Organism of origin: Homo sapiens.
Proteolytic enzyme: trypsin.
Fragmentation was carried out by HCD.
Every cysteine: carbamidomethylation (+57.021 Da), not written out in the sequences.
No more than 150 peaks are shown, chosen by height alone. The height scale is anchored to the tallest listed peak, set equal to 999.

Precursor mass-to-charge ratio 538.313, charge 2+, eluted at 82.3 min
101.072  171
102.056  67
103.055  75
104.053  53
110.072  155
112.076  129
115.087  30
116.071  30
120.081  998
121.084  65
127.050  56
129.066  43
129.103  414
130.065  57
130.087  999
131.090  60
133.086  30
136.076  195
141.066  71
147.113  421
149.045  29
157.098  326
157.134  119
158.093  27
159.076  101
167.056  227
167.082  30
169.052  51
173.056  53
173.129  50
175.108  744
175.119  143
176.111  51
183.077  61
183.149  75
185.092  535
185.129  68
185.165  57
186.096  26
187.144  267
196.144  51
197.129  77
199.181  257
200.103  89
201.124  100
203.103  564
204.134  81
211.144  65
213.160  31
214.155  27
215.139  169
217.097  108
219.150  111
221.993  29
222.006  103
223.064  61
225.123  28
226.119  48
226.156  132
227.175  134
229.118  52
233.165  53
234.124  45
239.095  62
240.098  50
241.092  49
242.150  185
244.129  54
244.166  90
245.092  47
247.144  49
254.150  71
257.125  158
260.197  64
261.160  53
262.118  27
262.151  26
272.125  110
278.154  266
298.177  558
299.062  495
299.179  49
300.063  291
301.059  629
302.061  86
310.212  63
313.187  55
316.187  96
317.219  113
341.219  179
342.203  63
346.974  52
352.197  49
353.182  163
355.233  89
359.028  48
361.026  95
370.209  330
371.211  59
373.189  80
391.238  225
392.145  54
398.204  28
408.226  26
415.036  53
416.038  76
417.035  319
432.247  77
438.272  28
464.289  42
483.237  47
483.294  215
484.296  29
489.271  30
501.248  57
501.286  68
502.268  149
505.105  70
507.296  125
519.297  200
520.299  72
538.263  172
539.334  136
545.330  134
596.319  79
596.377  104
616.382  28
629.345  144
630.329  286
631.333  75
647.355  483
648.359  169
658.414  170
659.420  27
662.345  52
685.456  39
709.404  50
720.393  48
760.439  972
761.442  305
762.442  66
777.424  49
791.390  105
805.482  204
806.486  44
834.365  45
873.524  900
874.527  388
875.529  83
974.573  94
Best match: TTLLQQLMK
Confidence: 0.99
Also possible: none
PTMs: none; Species: Homo sapiens
Peak labels:
* 147.113 = y1+
* 278.154 = y2+
* 391.238 = y3+
* 519.297 = y4+
* 647.355 = y5+
* 760.439 = y6+
* 873.524 = y7+
* 974.573 = y8+
* 203.103 = b2+
* 316.187 = b3+
* 129.103 = y1-H2O+
* 130.087 = y1-NH3+
* 501.286 = y4-H2O+
* 502.268 = y4-NH3+
* 630.329 = y5-NH3+
* 185.092 = b2-H2O+
* 298.177 = b3-H2O+
* 175.108 = a2+
* 187.144 = TL-CO internal
* 197.129 = TL-H2O internal
* 199.181 = LL-CO internal
* 214.155 = LQ-CO internal
* 215.139 = TL internal
* 227.175 = LL internal
* 242.150 = LQ internal
* 257.125 = QQ internal
* 355.233 = LLQ internal
* 370.209 = LQQ internal
* 373.189 = QLM internal
* 483.294 = LLQQ internal
* 501.248 = QQLM internal
* 101.072 = immonium Q
* 104.053 = immonium M
* 131.090 = y1-NH3+ iso1
* 176.111 = a2+ iso1
* 186.096 = b2-H2O+ iso1
* 299.179 = b3-H2O+ iso1
* 371.211 = LQQ internal iso1
* 484.296 = LLQQ internal iso1
* 520.299 = y4+ iso1
* 631.333 = y5-NH3+ iso1
* 648.359 = y5+ iso1
* 761.442 = y6+ iso1
* 762.442 = y6+ iso2
* 874.527 = y7+ iso1
* 875.529 = y7+ iso2